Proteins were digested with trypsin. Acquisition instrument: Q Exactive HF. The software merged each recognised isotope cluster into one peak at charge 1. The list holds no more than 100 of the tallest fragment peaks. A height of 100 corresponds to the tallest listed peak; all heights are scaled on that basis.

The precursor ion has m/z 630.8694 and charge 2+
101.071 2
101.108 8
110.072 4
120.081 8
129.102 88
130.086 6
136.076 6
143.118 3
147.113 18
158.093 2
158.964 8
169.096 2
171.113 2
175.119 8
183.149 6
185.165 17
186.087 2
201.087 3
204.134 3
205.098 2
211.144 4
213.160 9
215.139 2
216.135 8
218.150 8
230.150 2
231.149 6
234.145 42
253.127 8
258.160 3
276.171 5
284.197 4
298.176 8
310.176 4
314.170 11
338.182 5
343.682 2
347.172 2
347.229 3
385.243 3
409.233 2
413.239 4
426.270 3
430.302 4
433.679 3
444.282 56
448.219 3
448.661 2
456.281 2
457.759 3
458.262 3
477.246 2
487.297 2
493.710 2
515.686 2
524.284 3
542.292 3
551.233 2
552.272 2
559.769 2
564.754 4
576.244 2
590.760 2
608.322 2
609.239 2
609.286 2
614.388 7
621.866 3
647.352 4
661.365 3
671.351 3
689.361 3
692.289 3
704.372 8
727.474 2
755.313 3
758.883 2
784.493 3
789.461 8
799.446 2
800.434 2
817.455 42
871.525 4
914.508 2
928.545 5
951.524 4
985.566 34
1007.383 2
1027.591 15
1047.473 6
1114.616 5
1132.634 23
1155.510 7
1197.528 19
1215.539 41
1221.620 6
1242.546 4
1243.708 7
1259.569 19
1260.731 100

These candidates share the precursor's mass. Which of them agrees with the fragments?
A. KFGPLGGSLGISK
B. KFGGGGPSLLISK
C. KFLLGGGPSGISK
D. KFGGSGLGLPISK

The answer is D, KFGGSGLGLPISK.

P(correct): 0.99
Explained peaks:
- a1, 101.108
- immonium F, 120.081
- y1-H2O, 129.102
- y1-NH3, 130.086
- y1, 147.113
- y2-H2O, 216.135
- y2, 234.145
- b2-H2O, 258.160
- b2, 276.171
- int LGL, 284.197
- int PIS, 298.176
- b8-H2O++, 343.682
- y3, 347.229
- b9++, 409.233
- y4-H2O, 426.270
- y4, 444.282
- b10++, 457.759
- b10++ isotope, 458.262
- b5, 477.246
- y6, 614.388
- p-H2O++, 621.866
- b7, 647.352
- b8, 704.372
- y7, 727.474
- y8, 784.493
- a9, 789.461
- b9-H2O, 799.446
- b9-NH3, 800.434
- b9, 817.455
- y9, 871.525
- b10, 914.508
- y10, 928.545
- y11, 985.566
- b11, 1027.591
- b12, 1114.616
- y12, 1132.634
- p, 1260.731